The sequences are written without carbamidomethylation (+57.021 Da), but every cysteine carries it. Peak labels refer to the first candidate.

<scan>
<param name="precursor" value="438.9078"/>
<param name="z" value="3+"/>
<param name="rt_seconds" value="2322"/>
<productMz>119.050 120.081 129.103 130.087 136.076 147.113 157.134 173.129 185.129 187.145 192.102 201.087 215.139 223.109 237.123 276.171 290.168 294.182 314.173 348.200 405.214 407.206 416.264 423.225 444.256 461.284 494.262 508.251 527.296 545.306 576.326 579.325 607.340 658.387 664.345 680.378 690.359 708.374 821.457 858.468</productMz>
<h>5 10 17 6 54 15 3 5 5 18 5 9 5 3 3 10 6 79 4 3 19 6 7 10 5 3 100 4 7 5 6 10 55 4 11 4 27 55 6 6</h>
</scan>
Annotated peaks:
- 147.113: y1
- 294.182: y2
- 423.225: y3
- 494.262: y4
- 576.326: y10 2+
- 407.206: b3
- 708.374: b6
- 821.457: b7
- 129.103: y1-H2O
- 130.087: y1-NH3
- 276.171: y2-H2O
- 405.214: y3-H2O
- 690.359: b6-H2O
- 223.109: a2
- 680.378: a6
- 157.134: int. IA-CO
- 185.129: int. IA
- 187.145: int. LT-CO
- 201.087: int. AE
- 215.139: int. LT
- 314.173: int. IAE
- 444.256: int. SRSL
- 120.081: Imm-F
- 136.076: Imm-Y
Potential peptides:
#1 YSRSLTIAEFK (very high, 99%)
Modified residues: none; Chemical formula: C60H95N15O18; Calculated mass: 1313.6980 Da; Matched intensity: 77%; Protein match: Tubulin-folding cofactor B (TBCB, Q99426); Position in protein: 28-38; Neutral mass: 1313.702 Da; Residues the ladder does not order: S2-R3, S4-T6

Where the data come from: The material is from Homo sapiens. The digest was prepared with trypsin. How were the ions fragmented? By HCD.